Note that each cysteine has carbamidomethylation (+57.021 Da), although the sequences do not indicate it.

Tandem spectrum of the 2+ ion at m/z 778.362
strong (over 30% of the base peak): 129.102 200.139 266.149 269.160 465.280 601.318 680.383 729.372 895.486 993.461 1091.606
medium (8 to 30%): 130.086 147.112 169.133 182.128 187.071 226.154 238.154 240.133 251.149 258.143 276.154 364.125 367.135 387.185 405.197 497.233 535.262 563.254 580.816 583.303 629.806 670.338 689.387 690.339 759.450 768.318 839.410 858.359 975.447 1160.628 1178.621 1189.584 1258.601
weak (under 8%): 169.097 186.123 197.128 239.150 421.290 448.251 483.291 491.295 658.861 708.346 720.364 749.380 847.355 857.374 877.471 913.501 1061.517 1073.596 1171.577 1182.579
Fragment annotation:
y1 +K: 147.112
y2 +E: 276.154
y3 +E: 405.197
y5 +PV: 601.318
y6 +S[Phospho]: 768.318
y8 +PK: 993.461
y8 2+: 497.233
y10 +PV: 1189.584
b2 +AK: 200.139
b3 +S[Phospho]: 367.135
b5 +PV: 563.254
y1-H2O: 129.102
y1-NH3: 130.086
y2-H2O: 258.143
y3-H2O: 387.185
y5-H2O: 583.303
y6-H3PO4: 670.338
y8-H3PO4: 895.486
y8-H2O: 975.447
y8-H3PO4 2+: 448.251
y10-H3PO4: 1091.606
y10-H2O: 1171.577
y11-H3PO4: 1258.601
y11-H3PO4 2+: 629.806
b2-H2O: 182.128
b3-H3PO4: 269.160
b5-H3PO4: 465.280
b11-H3PO4: 1182.579
a5: 535.262
prec-H3PO4 2+: 729.372
int PV-CO: 169.133
int PV: 197.128
int PK: 226.154
int S[Phospho]PV: 364.125
Assignment: AKS[Phospho]PVPKS[Phospho]PVEEK
Conf.: almost certain
Formula: C62H108N16O26P2; Calculated monoisotopic mass: 1554.7096 Da; Cleavages seen: 8 of 12; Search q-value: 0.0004

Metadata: Species listed for the study: Macaca mulatta and Rattus norvegicus. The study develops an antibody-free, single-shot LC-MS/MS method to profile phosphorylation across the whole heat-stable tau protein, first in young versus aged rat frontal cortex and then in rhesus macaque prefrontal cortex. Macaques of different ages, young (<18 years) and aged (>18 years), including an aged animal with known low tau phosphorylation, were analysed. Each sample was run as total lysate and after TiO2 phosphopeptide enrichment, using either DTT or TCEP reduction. The sample: material: dorsolateral prefrontal cortex; time: 19.5 years of age; age group: aged, low tau phosphorylation; extract: heat-stable fraction, TiO2 phosphopeptide enrichment. The digesting enzyme was trypsin. The measurements were made on Q Exactive.